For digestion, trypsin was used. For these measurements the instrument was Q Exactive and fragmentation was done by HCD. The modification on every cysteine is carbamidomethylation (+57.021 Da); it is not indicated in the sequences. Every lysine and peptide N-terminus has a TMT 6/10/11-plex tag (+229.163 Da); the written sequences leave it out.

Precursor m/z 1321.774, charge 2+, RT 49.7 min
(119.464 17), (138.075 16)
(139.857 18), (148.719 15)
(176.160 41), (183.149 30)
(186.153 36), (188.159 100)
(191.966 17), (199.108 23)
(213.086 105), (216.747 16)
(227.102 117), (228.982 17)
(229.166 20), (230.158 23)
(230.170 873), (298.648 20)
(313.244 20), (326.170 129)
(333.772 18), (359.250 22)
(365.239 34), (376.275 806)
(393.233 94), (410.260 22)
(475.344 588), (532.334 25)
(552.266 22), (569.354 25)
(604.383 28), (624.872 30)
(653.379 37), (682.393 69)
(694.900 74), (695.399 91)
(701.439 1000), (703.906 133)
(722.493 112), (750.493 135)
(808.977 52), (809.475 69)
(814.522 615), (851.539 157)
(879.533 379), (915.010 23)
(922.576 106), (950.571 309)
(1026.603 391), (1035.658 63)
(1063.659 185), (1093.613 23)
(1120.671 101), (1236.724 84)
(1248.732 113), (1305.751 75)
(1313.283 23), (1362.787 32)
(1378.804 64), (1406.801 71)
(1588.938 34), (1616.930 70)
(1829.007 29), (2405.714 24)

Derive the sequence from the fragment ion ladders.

The precursor ion at m/z 1321.774 carries charge 2+, so its neutral mass is 2641.533 Da.

Start at 19.018 (water plus a proton) and follow the y series from the C-terminus:
y1 376.275: +357.257 = K(+229.16)
y2 475.344: +99.069 = V
y3 604.383: +129.039 = E
y4 701.439: +97.056 = P
y5 814.522: +113.083 = L/I
y7 1026.603: +212.081 = a gap consistent with D + P
y9 1236.724: +210.121 = a gap consistent with L/I + P
From: last y ion; to: whole peptide (MH+); difference: 1405.82 = an unassigned stretch

Reading from the N-terminal end, the b series starts at a proton (1.007):
b1 393.233: +392.226 = Y with the terminal +229.16
b2 750.493: +357.260 = K(+229.16)
b3 879.533: +129.040 = E
b4 950.571: +71.038 = A
b5 1063.659: +113.088 = L/I
b6 1120.671: +57.012 = G
b7 1248.732: +128.061 = Q
b8 1305.751: +57.019 = G
b9 1406.801: +101.050 = T
b11 1616.930: +210.129 = a gap consistent with L/I + P
b13 1829.007: +212.077 = a gap consistent with D + P

These singly charged ions give only part of the sequence: YKEALGQGT[210.129][212.077]LPEVK. Leu and Ile weigh the same, so both are written L.

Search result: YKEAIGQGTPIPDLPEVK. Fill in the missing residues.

210.129 = PI (calculated 210.137)
212.077 = PD (calculated 212.080)
The peptide's calculated mass is 2641.530 Da.

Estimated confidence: 0.99
Annotated peaks: {"376.28": "y1", "475.34": "y2", "604.38": "y3", "701.44": "y4", "814.52": "y5", "1026.60": "y7", "1236.72": "y9", "393.23": "b1", "750.49": "b2", "879.53": "b3", "950.57": "b4", "1063.66": "b5", "1120.67": "b6", "1248.73": "b7", "1305.75": "b8", "1406.80": "b9", "703.91": "b9²⁺", "1616.93": "b11", "808.98": "b11²⁺", "1829.01": "b13", "915.01": "b13²⁺", "359.25": "y1-NH3", "694.90": "b9-H2O²⁺", "695.40": "b9-NH3²⁺", "365.24": "a1", "722.49": "a2", "851.54": "a3", "922.58": "a4", "1035.66": "a5", "1378.80": "a9", "1588.94": "a11", "199.11": "int(TP)", "213.09": "int(PD)", "227.10": "int(PE)", "326.17": "int(IPD)", "552.27": "int(PDLPE)", "230.17": "tag ion", "809.48": "b11²⁺ iso1"}